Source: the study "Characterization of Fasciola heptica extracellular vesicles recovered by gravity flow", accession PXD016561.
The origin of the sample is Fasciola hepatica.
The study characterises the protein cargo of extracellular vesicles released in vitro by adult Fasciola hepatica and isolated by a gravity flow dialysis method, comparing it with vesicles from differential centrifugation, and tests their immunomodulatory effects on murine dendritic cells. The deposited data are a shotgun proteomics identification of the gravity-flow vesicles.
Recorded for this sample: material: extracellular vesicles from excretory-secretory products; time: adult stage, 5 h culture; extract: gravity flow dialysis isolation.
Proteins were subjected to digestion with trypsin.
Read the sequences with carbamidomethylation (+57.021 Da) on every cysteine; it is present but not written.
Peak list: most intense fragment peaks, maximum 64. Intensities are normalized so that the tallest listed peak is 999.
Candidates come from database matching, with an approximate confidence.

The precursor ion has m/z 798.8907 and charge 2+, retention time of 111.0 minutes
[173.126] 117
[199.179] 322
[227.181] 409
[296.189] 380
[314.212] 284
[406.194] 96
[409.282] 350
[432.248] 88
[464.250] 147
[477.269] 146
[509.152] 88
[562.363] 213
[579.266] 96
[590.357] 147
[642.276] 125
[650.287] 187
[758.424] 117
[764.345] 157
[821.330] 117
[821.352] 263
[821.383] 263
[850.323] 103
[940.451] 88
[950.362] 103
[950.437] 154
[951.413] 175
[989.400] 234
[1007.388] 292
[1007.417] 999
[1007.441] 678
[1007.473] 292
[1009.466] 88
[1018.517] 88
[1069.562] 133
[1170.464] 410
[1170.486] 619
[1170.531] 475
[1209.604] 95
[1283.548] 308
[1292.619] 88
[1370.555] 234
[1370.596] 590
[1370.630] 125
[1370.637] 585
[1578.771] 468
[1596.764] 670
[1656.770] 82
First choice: LLSLYGEGNADWMK [confident, 99%]
PTMs: none | Calculated mass: 1595.7654 Da | Error: +0.9 ppm | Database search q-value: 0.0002 | Source protein: Retinol dehydrogenase 12 (D915_004361, A0A2H1CF89) | Organism: Fasciola hepatica
Peak annotations:
579.27	y4
650.29	y5 +A
764.35	y6 +N
821.35	y7 +G
1007.42	y9 +GE
1170.49	y10 +Y
1283.55	y11 +L
1370.60	y12 +S
314.21	b3 +LLS
590.36	b5 +LY
1018.52	b10
989.40	y9-H2O
409.28	b4-H2O
199.18	a2
1596.76	prec
477.27	int(LSLY)